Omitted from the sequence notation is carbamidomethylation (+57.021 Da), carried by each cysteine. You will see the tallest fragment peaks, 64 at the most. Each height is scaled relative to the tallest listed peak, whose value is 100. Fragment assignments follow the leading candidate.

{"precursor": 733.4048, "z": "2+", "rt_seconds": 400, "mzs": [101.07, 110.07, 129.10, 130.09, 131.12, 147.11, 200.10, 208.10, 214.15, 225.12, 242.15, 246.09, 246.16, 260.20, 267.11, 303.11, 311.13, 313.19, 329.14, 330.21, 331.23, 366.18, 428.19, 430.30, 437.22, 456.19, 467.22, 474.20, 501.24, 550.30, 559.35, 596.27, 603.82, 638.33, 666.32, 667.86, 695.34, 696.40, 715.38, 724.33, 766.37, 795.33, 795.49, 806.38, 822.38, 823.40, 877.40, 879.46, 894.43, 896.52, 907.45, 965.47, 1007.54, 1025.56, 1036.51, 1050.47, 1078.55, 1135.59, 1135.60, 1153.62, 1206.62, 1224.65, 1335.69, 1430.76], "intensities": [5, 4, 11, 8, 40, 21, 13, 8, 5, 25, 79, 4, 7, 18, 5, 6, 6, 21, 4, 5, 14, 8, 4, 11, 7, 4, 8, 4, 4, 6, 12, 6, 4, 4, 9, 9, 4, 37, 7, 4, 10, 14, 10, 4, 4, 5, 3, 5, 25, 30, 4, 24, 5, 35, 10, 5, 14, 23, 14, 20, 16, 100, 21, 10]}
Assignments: y1 +K at 147.11 | y2 +L at 260.20 | y3 +A at 331.23 | y4 +V at 430.30 | y5 +E at 559.35 | y6 +H at 696.40 | y8 +TV at 896.52 | y9 +E at 1025.56 | y10 +Q at 1153.62 | y11 +A at 1224.65 | b2 +LQ at 242.15 | b3 +A at 313.19 | b8 at 907.45 | b9 +E at 1036.51 | b10 +V at 1135.59 | b11 +A at 1206.62 | y1-H2O at 129.10 | y1-NH3 at 130.09 | y9-H2O at 1007.54 | y10-H2O at 1135.60 | y11-H2O²⁺ at 603.82 | y12-NH3 at 1335.69 | y12-H2O²⁺ at 667.86 | b2-NH3 at 225.12 | a2 at 214.15 | QA internal at 200.10 | HE internal at 267.11 | AQE-H2O internal at 311.13 | AQE internal at 329.14 | VHE internal at 366.18 | HEVA internal at 437.22 | ETVH internal at 467.22 | immonium Q at 101.07 | immonium H at 110.07
Proposed sequence: LQAQETVHEVALK
Certainty: firm, 99%
Chemical formula: C64H108N18O21
Calculated mass: 1464.7936 Da
Precursor error: +1.0 ppm
Share of listed intensity explained: 70%
Bond coverage: 10 of 12
Measured neutral mass: 1464.795 Da
Order not shown by the fragments: L1-Q2, T6-V7

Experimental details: Proteolysis: trypsin. Source instrument: Orbitrap Fusion Lumos.